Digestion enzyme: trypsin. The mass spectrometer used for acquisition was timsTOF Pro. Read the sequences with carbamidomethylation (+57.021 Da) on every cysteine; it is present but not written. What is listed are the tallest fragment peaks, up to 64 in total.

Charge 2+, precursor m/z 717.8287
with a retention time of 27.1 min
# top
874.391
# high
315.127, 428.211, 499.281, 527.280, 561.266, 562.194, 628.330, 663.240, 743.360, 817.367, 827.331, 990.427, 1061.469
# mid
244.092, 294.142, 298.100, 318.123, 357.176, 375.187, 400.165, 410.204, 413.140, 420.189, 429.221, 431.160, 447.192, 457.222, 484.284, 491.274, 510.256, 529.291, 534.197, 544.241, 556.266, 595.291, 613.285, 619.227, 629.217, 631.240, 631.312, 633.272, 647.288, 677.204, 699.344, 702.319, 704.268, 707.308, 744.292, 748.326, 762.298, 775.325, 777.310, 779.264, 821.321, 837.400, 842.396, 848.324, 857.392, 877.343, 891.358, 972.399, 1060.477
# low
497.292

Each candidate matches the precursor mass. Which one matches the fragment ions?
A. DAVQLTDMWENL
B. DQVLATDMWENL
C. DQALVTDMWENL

C

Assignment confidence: 0.99
Ions assigned: 244.092: b2; 298.100: b3-NH3; 315.127: b3; 357.176: y3-H2O; 375.187: y3; 410.204: b4-H2O; 428.211: b4; 447.192: int(VTDM); 510.256: b5-NH3; 527.280: b5; 534.197: int(TDMW); 544.241: y4-NH3; 561.266: y4; 562.194: int(DMWE); 628.330: b6; 743.360: b7; 874.391: b8; 891.358: y7-NH3; 990.427: y8-NH3; 1060.477: b9